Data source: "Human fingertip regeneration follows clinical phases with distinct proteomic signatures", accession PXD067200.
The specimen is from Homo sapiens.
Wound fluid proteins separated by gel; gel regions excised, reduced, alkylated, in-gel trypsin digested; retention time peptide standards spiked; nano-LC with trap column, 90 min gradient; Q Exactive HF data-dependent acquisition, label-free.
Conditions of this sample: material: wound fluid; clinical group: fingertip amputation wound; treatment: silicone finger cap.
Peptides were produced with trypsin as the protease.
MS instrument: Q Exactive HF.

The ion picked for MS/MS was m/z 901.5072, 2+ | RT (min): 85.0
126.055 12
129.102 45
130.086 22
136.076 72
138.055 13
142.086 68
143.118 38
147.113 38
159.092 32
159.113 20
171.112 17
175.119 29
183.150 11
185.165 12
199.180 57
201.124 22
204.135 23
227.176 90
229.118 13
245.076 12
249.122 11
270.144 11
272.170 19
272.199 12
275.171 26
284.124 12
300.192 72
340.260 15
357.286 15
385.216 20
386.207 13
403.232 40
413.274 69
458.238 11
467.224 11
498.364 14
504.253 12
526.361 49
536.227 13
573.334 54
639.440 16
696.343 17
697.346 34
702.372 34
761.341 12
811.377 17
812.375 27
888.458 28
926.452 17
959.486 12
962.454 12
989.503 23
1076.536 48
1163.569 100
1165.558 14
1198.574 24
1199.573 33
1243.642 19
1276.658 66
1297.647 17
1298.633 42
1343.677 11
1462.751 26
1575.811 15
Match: ILIK[Carboxymethyl]LSSTWEGIQAGK (prob. 0.75)
Neutral mass: 1801.000 Da
Peak assignments: 147.113 y1 | 204.135 y2 | 275.171 y3 | 403.232 y4 | 573.334 y6 | 702.372 y7 | 888.458 y8 | 989.503 y9 | 1076.536 y10 | 1163.569 y11 | 1276.658 y12 | 1462.751 y13 | 227.176 b2 | 340.260 b3 | 526.361 b4 | 639.440 b5 | 129.102 y1-H2O | 130.086 y1-NH3 | 385.216 y4-H2O | 386.207 y4-NH3 | 199.180 a2 | 498.364 a4 | 143.118 int GI-CO | 171.112 int GI | 201.124 int LS | 272.199 int IK[Carboxymethyl]-CO | 300.192 int IK[Carboxymethyl] | 413.274 int LIK[Carboxymethyl] | 159.092 imm W